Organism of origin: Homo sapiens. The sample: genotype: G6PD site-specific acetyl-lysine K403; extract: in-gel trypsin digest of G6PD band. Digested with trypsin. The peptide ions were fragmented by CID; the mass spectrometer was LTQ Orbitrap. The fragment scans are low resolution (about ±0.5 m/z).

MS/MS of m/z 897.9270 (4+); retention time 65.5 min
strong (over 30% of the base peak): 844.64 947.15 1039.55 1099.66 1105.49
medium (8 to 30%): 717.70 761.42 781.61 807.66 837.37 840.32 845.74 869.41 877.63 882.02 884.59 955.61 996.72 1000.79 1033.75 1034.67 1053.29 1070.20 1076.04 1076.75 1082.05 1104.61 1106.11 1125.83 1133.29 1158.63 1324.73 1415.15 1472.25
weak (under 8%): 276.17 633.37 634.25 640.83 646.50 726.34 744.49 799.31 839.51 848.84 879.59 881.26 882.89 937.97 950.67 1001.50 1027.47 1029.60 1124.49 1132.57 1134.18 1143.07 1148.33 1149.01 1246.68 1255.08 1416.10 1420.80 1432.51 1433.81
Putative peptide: DVMQN[Deamidated]HLLQMLC[Carbamidomethyl]LVAMEKPASTNSDDVRDEK, tentative, 45%; or DVMQ[Deamidated]NHLLQMLC[Carbamidomethyl]LVAMEKPASTNSDDVRDEK, tentative, 40%; or DVMQNHLLQ[Deamidated]MLC[Carbamidomethyl]LVAMEKPASTNSDDVRDEK, speculative, 5%
Same sequence; the site is what is uncertain.
Source protein: Glucose-6-phosphate 1-dehydrogenase (G6PD, P11413); Organism: Homo sapiens; Observed mass: 3587.679 Da
Marked peaks, taking the likeliest candidate: 276.17 -> y2 | 633.37 -> y11++ | 646.50 -> y5 | 717.70 -> y13++ | 726.34 -> b6 | 744.49 -> y6-NH3 | 761.42 -> y6 | 781.61 -> y14++ | 799.31 -> b13++ | 839.51 -> b7 | 848.84 -> b14++ | 884.59 -> b15++ | 947.15 -> y17++ | 996.72 -> y18++ | 1039.55 -> y27+++ | 1053.29 -> y19++ | 1082.05 -> y28+++ | 1105.49 -> b29+++ | 1125.83 -> y29+++ | 1133.29 -> y20++ | 1158.63 -> y30+++ | 1255.08 -> y22++ | 1324.73 -> b11 | 1415.15 -> b25++ | 1432.51 -> y25++ | 1433.81 -> y13 | 1472.25 -> b26++